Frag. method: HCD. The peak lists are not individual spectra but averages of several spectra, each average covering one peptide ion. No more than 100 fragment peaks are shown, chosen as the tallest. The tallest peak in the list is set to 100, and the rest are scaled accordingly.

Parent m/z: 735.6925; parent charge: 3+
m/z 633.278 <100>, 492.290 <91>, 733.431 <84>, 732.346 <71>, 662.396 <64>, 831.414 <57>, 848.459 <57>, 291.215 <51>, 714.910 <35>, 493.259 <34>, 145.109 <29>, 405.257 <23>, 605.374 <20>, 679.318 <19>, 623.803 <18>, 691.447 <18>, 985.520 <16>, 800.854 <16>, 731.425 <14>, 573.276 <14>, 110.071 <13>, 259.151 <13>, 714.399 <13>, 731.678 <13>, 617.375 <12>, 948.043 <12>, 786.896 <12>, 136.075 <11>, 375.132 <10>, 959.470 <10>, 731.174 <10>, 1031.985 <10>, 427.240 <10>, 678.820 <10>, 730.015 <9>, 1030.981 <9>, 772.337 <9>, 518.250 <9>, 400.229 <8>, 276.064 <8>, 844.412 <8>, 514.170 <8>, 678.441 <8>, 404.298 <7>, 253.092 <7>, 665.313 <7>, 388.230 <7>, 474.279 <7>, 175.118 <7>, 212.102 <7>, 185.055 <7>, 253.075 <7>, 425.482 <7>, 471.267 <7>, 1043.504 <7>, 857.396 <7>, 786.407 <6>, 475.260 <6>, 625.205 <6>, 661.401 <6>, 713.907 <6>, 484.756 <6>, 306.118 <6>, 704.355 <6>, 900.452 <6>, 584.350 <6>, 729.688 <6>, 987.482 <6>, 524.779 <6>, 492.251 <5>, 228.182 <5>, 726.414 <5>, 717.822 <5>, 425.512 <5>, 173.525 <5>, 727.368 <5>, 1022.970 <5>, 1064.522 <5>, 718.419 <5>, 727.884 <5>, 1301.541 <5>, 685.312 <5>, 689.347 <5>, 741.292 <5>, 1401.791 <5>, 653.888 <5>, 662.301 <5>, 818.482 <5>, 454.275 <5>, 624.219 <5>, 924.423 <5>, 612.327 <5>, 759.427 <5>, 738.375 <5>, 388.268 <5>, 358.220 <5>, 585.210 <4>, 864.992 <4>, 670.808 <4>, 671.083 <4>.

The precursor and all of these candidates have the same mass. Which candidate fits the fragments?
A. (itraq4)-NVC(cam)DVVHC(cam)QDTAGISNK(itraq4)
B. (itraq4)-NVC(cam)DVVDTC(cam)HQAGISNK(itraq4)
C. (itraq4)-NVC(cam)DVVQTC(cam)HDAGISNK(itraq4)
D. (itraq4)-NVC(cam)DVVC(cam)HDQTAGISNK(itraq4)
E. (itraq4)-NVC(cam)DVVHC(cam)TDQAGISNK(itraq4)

The answer is C, (itraq4)-NVC(cam)DVVQTC(cam)HDAGISNK(itraq4). Number of matched b and y ions: 20 for A, 18 for B, 24 for C, 18 for D and 19 for E.

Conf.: firm, 99%
Annotation:
| m/z | ion |
|---|---|
| 110.071 | H immonium |
| 145.109 | cleaved tag |
| 253.092 | internal-HD |
| 259.151 | b1 |
| 276.064 | internal-C(cam)D |
| 291.215 | y1 |
| 358.220 | b2 |
| 375.132 | internal-VC(cam)D |
| 388.230 | y2-NH3 |
| 405.257 | y2 |
| 474.279 | y3-H2O |
| 475.260 | y3-NH3 |
| 492.290 | y3 |
| 493.259 | y8^2+ |
| 514.170 | internal-TC(cam)HD |
| 518.250 | b3 |
| 573.276 | y9^2+ |
| 605.374 | y4 |
| 623.803 | y10^2+ |
| 633.278 | b4 |
| 662.396 | y5 |
| 678.820 | y11-H2O^2+ |
| 704.355 | a5 |
| 729.688 | p-H2O^3+ |
| 730.015 | p-NH3^3+ |
| 732.346 | b5 |
| 733.431 | y6 |
| 772.337 | b12^2+ |
| 786.896 | y13^2+ |
| 800.854 | b13^2+ |
| 831.414 | b6 |
| 844.412 | y14^2+ |
| 848.459 | y7 |
| 857.396 | b14^2+ |
| 924.423 | y15^2+ |
| 959.470 | b7 |
| 985.520 | y8 |
| 1043.504 | b8-NH3 |